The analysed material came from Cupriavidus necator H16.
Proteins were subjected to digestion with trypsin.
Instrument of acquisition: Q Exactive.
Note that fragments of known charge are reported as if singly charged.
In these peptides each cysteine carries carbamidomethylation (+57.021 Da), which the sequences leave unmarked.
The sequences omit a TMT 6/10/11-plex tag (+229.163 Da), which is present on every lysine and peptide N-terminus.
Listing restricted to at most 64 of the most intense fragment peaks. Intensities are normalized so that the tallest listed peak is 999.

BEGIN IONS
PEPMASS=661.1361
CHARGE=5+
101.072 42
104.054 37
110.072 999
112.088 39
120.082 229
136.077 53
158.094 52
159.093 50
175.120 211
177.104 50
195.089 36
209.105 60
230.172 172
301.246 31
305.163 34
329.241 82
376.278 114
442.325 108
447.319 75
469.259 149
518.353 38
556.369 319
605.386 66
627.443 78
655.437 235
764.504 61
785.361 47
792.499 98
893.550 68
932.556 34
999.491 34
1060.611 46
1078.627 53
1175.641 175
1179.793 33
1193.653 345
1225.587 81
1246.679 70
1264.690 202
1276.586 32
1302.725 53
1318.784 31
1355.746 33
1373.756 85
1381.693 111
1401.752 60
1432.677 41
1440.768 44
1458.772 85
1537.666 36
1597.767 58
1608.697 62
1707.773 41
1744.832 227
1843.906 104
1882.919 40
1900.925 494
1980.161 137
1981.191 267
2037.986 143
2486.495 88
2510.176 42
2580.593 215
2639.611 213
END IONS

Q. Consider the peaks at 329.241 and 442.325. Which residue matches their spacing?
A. The gap equals 113.084 and corresponds to leucine or isoleucine (L/I), which has a residue mass of 113.084.

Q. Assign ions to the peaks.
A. 175.120 is y_1+, 469.259 is y_3+, 785.361 is y_6+, 999.491 is y_8+, 1225.587 is y_10+, 1381.693 is y_11+, 1597.767 is y_13+, 1744.832 is y_14+, 1843.906 is y_15+, 1900.925 is y_16+, 2037.986 is y_17+, 2510.176 is y_22+, 329.241 is b_1+, 442.325 is b_2+, 556.369 is b_3+, 655.437 is b_4+, 792.499 is b_5+, 893.550 is b_6+, 1078.627 is b_8+, 1193.653 is b_9+, 1264.690 is b_10+, 1401.752 is b_11+, 1458.772 is b_12+, 158.094 is y_1-NH3+, 305.163 is y_2-NH3+, 1882.919 is y_16-H2O+, 932.556 is b_7-H2O+, 1060.611 is b_8-H2O+, 1175.641 is b_9-H2O+, 1246.679 is b_10-H2O+, 1440.768 is b_12-H2O+, 301.246 is a_1+, 627.443 is a_4+, 764.504 is a_5+, 1373.756 is a_11+, 195.089 is internal HG, 209.105 is internal AH, 101.072 is Q immonium, 110.072 is H immonium, 112.088 is R-NH3 immonium, 120.082 is F immonium, 230.172 is cleaved tag

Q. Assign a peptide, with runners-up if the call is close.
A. VLNVHTGQDAHGVFTDRPETLSNDFFR
Estimated confidence: high

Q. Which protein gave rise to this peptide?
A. Catalase-peroxidase (katG, Q0K815), residues 643 to 669.

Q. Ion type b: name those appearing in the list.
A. b1, b2, b3, b4, b5, b6, b8, b9, b10, b11 and b12.